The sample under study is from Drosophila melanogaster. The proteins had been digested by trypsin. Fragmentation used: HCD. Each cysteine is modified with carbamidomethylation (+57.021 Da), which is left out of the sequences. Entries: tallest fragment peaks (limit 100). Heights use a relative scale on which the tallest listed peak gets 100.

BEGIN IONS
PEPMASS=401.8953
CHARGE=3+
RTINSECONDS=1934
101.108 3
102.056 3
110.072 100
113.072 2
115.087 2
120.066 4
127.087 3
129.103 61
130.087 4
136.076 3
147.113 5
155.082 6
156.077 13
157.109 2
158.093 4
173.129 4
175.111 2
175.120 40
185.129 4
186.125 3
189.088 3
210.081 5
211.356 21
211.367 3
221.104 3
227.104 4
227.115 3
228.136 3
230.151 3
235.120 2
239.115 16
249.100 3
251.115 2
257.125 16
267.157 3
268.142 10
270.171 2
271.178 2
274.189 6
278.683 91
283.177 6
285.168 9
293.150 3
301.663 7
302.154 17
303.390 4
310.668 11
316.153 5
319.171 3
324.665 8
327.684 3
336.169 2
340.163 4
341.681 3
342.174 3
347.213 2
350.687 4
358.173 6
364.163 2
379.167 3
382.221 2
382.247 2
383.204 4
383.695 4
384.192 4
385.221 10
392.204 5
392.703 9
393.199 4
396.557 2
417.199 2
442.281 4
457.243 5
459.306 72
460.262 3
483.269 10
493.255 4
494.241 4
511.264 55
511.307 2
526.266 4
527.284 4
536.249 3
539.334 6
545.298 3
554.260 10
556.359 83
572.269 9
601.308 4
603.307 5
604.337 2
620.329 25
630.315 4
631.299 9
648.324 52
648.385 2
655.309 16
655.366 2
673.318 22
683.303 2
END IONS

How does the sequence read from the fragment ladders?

Since the precursor at m/z 401.8953 has charge 3+, its neutral mass is 1202.664 Da.

From a start of water plus a proton (19.018), the y ions read from the C-terminal end:
y1 175.120: +156.102 = R
y2 274.189: +99.069 = V
y4 459.306: +185.117 = a mass that would fit G + K
y5 556.359: +97.053 = P
The last y ion falls 647.31 short of MH+, which corresponds to residues left unassigned

The b series goes from the N-terminus, and its starting value is a proton (1.007):
b2 285.168: +284.161 = a mass that would fit Q + R
b3 382.221: +97.053 = P
b4 511.264: +129.043 = E
b5 648.324: +137.060 = H

What the steps support is {284.161}PEHP{185.117}VR; they leave the rest open.

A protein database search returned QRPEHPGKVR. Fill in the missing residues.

- QR: calculated 284.160, observed 284.161
- GK: calculated 185.116, observed 185.117
Whole peptide: calculated 1202.663 Da, measured 1202.664.

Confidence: 0.99
Fragment ions: 101.108 is imm K, 102.056 is imm E, 110.072 is imm H, 127.087 is int(PG-CO), 155.082 is int(PG), 157.109 is y1-H2O, 158.093 is y1-NH3, 175.120 is y1, 186.125 is int(GK), 227.104 is int(PE), 235.120 is int(HP), 267.157 is b2-H2O, 268.142 is b2-NH3, 270.171 is y5-NH3^2+, 274.189 is y2, 278.683 is y5^2+, 283.177 is int(PGK), 285.168 is b2, 316.153 is b5-NH3^2+, 324.665 is b5^2+, 347.213 is y6^2+, 364.163 is int(PEH), 382.221 is b3, 382.247 is int(PGKV), 383.204 is int(RPE), 442.281 is y4-NH3, 459.306 is y4, 460.262 is y8^2+, 483.269 is a4, 493.255 is b4-H2O, 494.241 is b4-NH3, 511.264 is b4, 539.334 is y5-NH3, 556.359 is y5, 620.329 is a5, 630.315 is b5-H2O, 631.299 is b5-NH3, 648.324 is b5